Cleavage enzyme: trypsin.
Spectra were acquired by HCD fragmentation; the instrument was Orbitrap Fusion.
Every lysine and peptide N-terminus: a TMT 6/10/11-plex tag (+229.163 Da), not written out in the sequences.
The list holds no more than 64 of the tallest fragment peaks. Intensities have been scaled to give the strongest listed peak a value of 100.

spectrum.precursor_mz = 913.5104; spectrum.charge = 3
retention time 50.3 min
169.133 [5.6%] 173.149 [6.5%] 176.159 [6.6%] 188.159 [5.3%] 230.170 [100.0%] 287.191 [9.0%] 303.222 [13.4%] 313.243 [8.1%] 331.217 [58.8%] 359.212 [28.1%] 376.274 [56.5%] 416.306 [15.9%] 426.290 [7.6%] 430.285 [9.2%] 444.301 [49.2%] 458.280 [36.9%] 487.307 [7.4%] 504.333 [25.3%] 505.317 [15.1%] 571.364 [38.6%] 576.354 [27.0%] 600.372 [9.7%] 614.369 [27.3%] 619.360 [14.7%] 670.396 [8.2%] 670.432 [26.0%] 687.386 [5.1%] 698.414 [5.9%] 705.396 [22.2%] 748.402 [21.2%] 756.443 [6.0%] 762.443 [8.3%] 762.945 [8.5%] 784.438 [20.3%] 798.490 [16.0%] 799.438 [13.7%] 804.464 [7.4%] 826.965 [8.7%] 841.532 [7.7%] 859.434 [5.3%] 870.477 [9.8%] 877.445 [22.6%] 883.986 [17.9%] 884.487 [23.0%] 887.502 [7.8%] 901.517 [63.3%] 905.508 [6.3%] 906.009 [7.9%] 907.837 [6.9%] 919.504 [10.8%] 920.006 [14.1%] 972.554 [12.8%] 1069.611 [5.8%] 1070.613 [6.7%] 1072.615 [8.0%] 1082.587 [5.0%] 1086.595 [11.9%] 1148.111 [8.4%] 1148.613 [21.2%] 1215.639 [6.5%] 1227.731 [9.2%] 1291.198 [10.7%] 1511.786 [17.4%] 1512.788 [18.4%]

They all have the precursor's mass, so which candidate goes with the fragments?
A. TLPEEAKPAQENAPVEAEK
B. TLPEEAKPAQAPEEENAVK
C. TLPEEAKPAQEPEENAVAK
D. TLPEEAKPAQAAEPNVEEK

A

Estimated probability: 99%
Matched peaks: {"y1 +K": 376.274, "y2 +E": 505.317, "y3 +A": 576.354, "y4 +E": 705.396, "y5 +V": 804.464, "y6 +P": 901.517, "y7 +A": 972.554, "y8 +N": 1086.595, "y9 +E": 1215.639, "y12 +PAQ": 1511.786, "y17++": 1148.111, "b1 +T": 331.217, "b2 +L": 444.301, "b4 +PE": 670.396, "b5 +E": 799.438, "b6 +A": 870.477, "b7 +K": 1227.731, "b7++": 614.369, "b9++ +PA": 698.414, "b10++ +Q": 762.443, "b11++ +E": 826.965, "b12++ +N": 883.986, "b13++ +A": 919.504, "y2-H2O": 487.307, "y4-H2O": 687.386, "y6-NH3": 884.487, "b2-H2O": 426.290, "a1": 303.222, "a2": 416.306, "parent-NH3+++": 907.837, "internal-PEEAK": 784.438, "whole tag": 230.170, "b10++ isotope": 762.945, "b13++ isotope": 920.006, "y17++ isotope": 1148.613, "y12 isotope": 1512.788}